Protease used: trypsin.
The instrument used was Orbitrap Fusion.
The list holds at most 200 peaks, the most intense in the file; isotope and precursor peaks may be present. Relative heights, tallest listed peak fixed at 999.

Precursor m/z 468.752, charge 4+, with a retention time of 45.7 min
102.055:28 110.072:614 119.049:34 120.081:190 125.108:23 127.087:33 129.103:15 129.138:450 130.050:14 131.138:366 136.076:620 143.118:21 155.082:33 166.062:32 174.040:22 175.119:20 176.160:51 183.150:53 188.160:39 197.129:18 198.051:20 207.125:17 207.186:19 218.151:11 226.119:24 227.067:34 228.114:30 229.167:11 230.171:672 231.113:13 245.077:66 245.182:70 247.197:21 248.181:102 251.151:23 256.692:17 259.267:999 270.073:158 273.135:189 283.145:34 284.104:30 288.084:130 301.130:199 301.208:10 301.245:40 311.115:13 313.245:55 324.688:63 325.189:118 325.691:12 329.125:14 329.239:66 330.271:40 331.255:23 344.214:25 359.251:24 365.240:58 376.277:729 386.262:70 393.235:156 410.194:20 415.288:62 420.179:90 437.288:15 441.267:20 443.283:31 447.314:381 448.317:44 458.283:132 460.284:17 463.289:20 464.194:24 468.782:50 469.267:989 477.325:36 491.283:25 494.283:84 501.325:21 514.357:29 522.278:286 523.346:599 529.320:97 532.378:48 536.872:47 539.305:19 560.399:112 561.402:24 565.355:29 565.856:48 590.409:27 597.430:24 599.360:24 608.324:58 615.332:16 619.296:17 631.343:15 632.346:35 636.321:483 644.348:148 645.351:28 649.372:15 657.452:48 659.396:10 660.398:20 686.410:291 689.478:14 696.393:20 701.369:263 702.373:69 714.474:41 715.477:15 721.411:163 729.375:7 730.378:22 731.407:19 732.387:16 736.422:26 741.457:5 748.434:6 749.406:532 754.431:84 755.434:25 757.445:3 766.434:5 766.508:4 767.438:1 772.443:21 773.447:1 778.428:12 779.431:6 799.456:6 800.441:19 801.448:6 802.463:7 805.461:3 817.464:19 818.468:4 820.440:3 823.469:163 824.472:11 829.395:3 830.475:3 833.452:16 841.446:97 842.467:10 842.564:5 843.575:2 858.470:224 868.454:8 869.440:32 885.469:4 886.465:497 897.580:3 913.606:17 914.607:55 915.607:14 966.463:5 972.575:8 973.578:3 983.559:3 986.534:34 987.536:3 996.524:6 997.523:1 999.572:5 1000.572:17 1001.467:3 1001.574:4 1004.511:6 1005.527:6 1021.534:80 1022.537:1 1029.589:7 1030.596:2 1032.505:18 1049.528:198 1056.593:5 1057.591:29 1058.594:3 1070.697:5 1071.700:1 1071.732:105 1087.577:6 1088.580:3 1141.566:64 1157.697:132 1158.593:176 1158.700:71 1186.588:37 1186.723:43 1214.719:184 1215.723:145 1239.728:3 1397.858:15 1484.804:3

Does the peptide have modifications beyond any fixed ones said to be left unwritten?
Affirmative: a TMT 6/10/11-plex tag on the N-terminus and a TMT 6/10/11-plex tag on K10.

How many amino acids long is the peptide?
Number of residues: 10.

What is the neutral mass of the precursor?
1870.979 Da, calculated as (m/z − 1.00728) × 4.

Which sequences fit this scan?
[TMT6plex]-YENLHYHYFK[TMT6plex] - 0.99

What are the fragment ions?
102.06  E immonium
110.07  H immonium
120.08  F immonium
129.14  reporter
131.14  reporter
136.08  Y immonium
230.17  cleaved tag
251.15  LH internal
273.14  HY-28 internal
301.13  HY internal
359.25  y1-17
365.24  a1
376.28  y1
393.24  b1
464.19  YHY internal
494.28  a2
522.28  b2
523.35  y2
608.32  a3
619.30  b3-17
636.32  b3
686.41  y3
721.41  a4
749.41  b4
805.46  y4-18
823.47  y4
824.47  y4 isotope
858.47  a5
868.45  b5-18
869.44  b5-17
886.47  b5
986.53  y5
987.54  y5 isotope
1021.53  a6
1022.54  a6 isotope
1032.51  b6-17
1049.53  b6
1158.59  a7
1186.59  b7
Probable co-eluting peptide: [TMT6plex]-VEADGVK[TMT6plex]GPIAK[TMT6plex] (4+), giving y2 447.31, b2 458.28, b3 529.32, y3 560.40, b4 644.35, y4 657.45, b5 701.37, y5 714.47, b6 800.44, y6 1071.73, b7 1157.70, b8 1214.72